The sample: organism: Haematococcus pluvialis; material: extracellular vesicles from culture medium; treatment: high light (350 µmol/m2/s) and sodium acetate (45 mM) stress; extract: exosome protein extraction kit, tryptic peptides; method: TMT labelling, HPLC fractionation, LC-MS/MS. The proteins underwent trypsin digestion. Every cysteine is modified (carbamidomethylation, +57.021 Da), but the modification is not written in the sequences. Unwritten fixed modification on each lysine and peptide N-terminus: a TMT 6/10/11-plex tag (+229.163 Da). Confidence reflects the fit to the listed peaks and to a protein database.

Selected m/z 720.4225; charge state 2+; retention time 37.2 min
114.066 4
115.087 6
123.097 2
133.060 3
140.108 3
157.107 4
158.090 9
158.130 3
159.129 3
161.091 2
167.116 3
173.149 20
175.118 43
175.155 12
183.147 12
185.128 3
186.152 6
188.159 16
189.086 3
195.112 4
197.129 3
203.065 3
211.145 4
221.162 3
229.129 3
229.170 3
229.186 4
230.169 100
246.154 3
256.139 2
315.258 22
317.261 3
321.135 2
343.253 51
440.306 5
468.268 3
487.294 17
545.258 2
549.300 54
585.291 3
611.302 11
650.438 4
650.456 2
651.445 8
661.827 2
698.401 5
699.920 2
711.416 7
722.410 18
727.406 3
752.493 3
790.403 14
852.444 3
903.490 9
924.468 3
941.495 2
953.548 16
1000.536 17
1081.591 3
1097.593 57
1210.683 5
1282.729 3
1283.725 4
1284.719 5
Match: LPPLTSDQIAR [0.99]
Modified residues: only the fixed ones | Precursor mass error: -2.9 ppm | Intensity explained: 74% | Cleavages seen: 8 of 10 | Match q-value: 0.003 | Order not shown by the fragments: T5-D7
Explained peaks:
230.169 tag ion
1097.593 y10
549.300 y10++
343.253 b1
175.118 y1
315.258 a1
1000.536 y9
487.294 y4
953.548 b7
790.403 y7
183.147 PL-CO internal
611.302 PPLTSD internal
158.090 y1-NH3
903.490 y8
711.416 precursor-H2O++
440.306 b2
195.112 PP internal
211.145 PL internal
157.107 y1-H2O
650.438 b4
167.116 PP-CO internal
246.154 y2
189.086 TS internal
203.065 SD internal
185.128 IA internal
229.129 y2-NH3
1081.591 b8
585.291 y5-NH3
161.091 TS-CO internal